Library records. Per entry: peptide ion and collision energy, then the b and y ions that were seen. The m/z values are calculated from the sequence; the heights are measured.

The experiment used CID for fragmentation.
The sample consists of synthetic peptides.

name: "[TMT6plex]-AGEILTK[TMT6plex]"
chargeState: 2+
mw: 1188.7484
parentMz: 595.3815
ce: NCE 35
mz: [301.21, 352.25, 358.23, 376.28, 416.77, 445.28, 477.32, 487.27, 590.41, 600.36, 703.49, 713.44, 814.49, 832.53, 889.56]
height: [17, 1, 9, 100, 3, 2, 39, 89, 36, 13, 50, 33, 39, 22, 35]
annotation: ["b1", "y4++", "b2", "y1", "y5++", "y6++", "y2", "b3", "y3", "b4", "y4", "b5", "b6", "y5", "y6"]

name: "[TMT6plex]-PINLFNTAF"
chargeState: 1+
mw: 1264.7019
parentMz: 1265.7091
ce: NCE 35
mz: [440.31, 554.35, 667.43, 814.50, 928.55, 1029.59, 1100.63]
height: [13, 34, 41, 51, 63, 70, 100]
annotation: ["b2", "b3", "b4", "b5", "b6", "b7", "b8"]

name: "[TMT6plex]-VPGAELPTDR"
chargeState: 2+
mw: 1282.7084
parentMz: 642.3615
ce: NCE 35
mz: [301.17, 329.24, 365.69, 478.25, 488.25, 554.35, 601.33, 683.39, 730.37, 796.48, 801.41, 858.43, 955.48, 1109.60]
height: [24, 44, 4, 4, 7, 2, 19, 16, 1, 13, 2, 3, 100, 11]
annotation: ["y5++", "b1", "y6++", "y9++", "y4", "b4", "y5", "b5", "y6", "b6", "y7", "y8", "y9", "b9"]

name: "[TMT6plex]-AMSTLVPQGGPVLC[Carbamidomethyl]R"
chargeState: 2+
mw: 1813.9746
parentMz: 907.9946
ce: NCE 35
mz: [301.21, 432.25, 448.23, 519.28, 620.33, 644.35, 701.38, 733.41, 758.40, 832.48, 886.46, 983.51, 1057.59, 1082.58, 1114.61, 1171.63, 1195.66, 1296.71, 1367.76, 1383.74, 1514.78, 1640.87]
height: [4, 6, 1, 6, 16, 2, 3, 44, 7, 69, 11, 100, 5, 17, 1, 2, 9, 6, 1, 8, 6, 1]
annotation: ["b1", "b2", "y3", "b3", "b4", "y5", "y6", "b5", "y7", "b6", "y8", "y9", "b8", "y10", "b9", "b10", "y11", "y12", "b12", "y13", "y14", "b14"]

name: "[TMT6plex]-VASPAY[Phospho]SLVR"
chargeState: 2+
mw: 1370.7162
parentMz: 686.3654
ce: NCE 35
mz: [274.19, 329.24, 387.27, 400.28, 443.22, 474.30, 486.73, 487.31, 584.36, 655.40, 717.33, 788.37, 885.42, 898.43, 972.46, 985.46, 1043.49, 1098.54, 1197.61]
height: [9, 62, 4, 59, 3, 6, 4, 67, 3, 18, 5, 8, 99, 9, 73, 11, 100, 21, 52]
annotation: ["y2", "b1", "y3", "b2", "y7++", "y4", "y8++", "b3", "b4", "b5", "y5", "y6", "y7", "b6", "y8", "b7", "y9", "b8", "b9"]

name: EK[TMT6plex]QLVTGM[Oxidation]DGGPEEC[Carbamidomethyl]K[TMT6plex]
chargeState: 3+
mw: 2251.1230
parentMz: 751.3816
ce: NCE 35
mz: [376.28, 414.26, 446.23, 464.79, 474.74, 487.31, 503.25, 536.31, 560.76, 566.82, 615.37, 624.33, 634.28, 652.84, 662.79, 665.35, 681.35, 713.31, 728.45, 729.88, 762.85, 794.39, 819.39, 827.52, 858.92, 891.44, 928.57, 938.93, 948.47, 985.59, 1005.49, 1120.51, 1132.62, 1247.65, 1304.67, 1324.57, 1361.69, 1425.62]
height: [9, 2, 10, 1, 3, 3, 3, 14, 2, 4, 4, 3, 6, 3, 16, 10, 12, 15, 8, 100, 1, 6, 1, 13, 4, 14, 6, 2, 5, 2, 6, 3, 2, 1, 1, 2, 3, 2]
annotation: ["y1", "b5++", "y5++", "b6++", "y6++", "b2", "y7++", "y2", "y8++", "b8++", "b3", "b9++", "y9++", "b10++", "y10++", "y3", "b11++", "y11++", "b4", "b12++", "y12++", "y4", "y13++", "b5", "b14++", "y5", "b6", "b15++", "y6", "b7", "y7", "y8", "b8", "b9", "b10", "y10", "b11", "y11"]

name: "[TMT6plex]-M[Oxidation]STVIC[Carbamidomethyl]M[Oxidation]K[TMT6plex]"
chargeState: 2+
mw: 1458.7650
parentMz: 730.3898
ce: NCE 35
mz: [376.28, 377.21, 398.72, 464.24, 523.31, 542.29, 565.29, 664.35, 683.34, 777.44, 796.43, 895.49, 937.47, 996.54, 1083.57, 1084.50]
height: [46, 55, 3, 19, 24, 2, 30, 75, 98, 85, 100, 40, 21, 29, 64, 62]
annotation: ["y1", "b1", "y4++", "b2", "y2", "y7++", "b3", "b4", "y3", "b5", "y4", "y5", "b6", "y6", "y7", "b7"]

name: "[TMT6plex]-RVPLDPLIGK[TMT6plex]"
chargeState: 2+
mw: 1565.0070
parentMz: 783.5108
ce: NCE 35
mz: [376.28, 386.27, 433.30, 485.34, 546.38, 695.48, 756.52, 810.50, 1081.68, 1133.72, 1180.75, 1190.75]
height: [3, 3, 6, 2, 3, 2, 100, 100, 4, 1, 2, 1]
annotation: ["y1", "b1", "y2", "b2", "y3", "b4", "y5", "b5", "y8", "b8", "y9", "b9"]